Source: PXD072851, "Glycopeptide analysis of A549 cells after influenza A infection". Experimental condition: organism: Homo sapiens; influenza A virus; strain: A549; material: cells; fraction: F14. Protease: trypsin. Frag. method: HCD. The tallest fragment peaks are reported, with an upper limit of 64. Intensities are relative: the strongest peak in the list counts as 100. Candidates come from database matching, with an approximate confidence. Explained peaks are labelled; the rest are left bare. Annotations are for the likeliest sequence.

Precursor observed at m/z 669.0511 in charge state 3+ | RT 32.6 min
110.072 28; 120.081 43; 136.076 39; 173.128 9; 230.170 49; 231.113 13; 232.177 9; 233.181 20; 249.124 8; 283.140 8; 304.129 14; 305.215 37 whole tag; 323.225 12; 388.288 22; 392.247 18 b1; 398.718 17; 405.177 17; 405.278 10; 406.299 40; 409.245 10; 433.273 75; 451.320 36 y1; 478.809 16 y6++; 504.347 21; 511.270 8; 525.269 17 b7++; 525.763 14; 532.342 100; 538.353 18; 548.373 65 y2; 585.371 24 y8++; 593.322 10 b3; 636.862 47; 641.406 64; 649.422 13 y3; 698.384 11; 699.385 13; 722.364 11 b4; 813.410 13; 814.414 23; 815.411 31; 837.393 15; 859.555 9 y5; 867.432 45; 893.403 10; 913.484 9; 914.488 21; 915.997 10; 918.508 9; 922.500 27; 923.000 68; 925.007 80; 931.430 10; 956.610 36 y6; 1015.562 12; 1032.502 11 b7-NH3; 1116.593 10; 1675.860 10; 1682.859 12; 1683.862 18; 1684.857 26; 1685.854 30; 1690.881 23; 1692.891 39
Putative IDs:
#1 (+304.21)-SSNENGRPPLTPK(+304.21) (confidence 0.70)
#2 (+304.21)-SSNENRGPPLTPK(+304.21) (confidence 0.25)